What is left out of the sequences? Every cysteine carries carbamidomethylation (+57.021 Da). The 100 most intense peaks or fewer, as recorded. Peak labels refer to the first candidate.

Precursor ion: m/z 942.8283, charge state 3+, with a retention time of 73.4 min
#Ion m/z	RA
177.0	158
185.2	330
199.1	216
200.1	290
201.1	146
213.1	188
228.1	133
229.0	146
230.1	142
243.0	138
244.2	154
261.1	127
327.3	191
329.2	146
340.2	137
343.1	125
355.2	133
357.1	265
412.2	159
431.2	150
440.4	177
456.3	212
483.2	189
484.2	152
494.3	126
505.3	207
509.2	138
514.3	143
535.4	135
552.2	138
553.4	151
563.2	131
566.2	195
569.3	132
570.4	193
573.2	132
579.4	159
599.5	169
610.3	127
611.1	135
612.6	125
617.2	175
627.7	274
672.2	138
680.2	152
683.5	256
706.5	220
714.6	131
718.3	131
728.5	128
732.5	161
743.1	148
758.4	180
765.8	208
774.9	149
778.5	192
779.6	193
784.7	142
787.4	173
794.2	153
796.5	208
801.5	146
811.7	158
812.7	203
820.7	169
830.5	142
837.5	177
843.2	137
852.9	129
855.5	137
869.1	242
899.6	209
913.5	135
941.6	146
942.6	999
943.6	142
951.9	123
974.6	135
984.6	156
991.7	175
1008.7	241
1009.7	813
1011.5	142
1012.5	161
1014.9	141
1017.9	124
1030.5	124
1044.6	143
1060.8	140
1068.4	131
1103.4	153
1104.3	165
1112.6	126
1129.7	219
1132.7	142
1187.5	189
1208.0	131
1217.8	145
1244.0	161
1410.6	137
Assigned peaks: 570.4 [y5], 683.5 [y6 +I], 1009.7 [y9 +PTQ], 357.1 [b3 +NLE], 456.3 [b4 +V], 569.3 [b5 +L], 830.5 [b7 +NF], 852.9 [b14^2], 1008.7 [b17^2 +LPT], 340.2 [b3-NH3], 200.1 [a2], 811.7 [y14^2 or y7]
Best match: NLEVLNFFNNQIEELPTQISSLQK(+8)
ID confidence: 90%
PTMs: a heavy SILAC label on K24 | Elemental formula: C120[13C]6H200N30[15N]2O41 | Precursor error: -2.1 ppm | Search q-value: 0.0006 | Protein match: Ras suppressor protein 1 (RSU1, Q15404) | Protein positions: 64-87 | Protein's organism: Homo sapiens | Precursor neutral mass: 2825.463 Da | Stretches of unproven order: N1-E3, N6-F7, F8-E14, P16-T17, S20-K24

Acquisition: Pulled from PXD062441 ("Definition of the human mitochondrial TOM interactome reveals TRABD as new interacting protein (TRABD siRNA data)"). Source organism: Homo sapiens. Recorded for this sample: strain: HEK293 Flp-In T-REx; material: whole cell lysate; medium: SILAC DMEM high glucose with 10% dialyzed FBS; time: 72 h after siRNA transfection; silac mix: TRABD siRNA versus non-targeting siRNA. Digestion of the proteins employed trypsin. The spectra come from Orbitrap Ascend, and fragmentation was by HCD. Fragment masses are of low resolution, good to about 0.5 m/z.